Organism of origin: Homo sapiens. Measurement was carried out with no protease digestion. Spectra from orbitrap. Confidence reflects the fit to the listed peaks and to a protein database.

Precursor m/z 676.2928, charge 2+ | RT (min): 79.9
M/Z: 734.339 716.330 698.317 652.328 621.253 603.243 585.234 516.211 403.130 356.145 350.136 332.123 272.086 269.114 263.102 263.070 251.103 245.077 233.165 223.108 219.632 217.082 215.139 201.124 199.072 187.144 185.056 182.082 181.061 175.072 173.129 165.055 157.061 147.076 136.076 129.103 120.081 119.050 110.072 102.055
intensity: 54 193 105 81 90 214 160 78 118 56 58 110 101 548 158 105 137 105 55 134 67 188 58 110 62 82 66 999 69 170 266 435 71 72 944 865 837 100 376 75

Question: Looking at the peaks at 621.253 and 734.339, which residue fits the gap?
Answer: The match is leucine or isoleucine (L/I): gap 113.086, residue mass 113.084.

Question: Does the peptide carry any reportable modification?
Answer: Yes, it carries oxidation on M3.

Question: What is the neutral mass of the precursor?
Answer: From (m/z − 1.00728) × 2 we get 1350.571 Da.

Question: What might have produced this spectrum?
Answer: SLM[Oxidation]DGTLFDSSY (near certain)

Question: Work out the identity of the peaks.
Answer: 120.08 -> Imm-F; 136.08 -> Imm-Y; 147.08 -> internal-SS-CO; 157.06 -> internal-SS-H2O; 173.13 -> a2; 175.07 -> internal-SS; 182.08 -> y1; 187.14 -> internal-TL-CO; 201.12 -> b2; 215.14 -> internal-TL; 251.10 -> y2-H2O; 263.07 -> internal-M[Oxidation]D; 263.10 -> internal-FD; 269.11 -> y2; 332.12 -> internal-FDS-H2O; 350.14 -> internal-FDS; 356.15 -> y3; 603.24 -> b6-H2O; 621.25 -> b6; 716.33 -> b7-H2O; 734.34 -> b7

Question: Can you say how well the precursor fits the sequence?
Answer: The theoretical value, m/z 676.2898, yields a relative error of +4.5 ppm.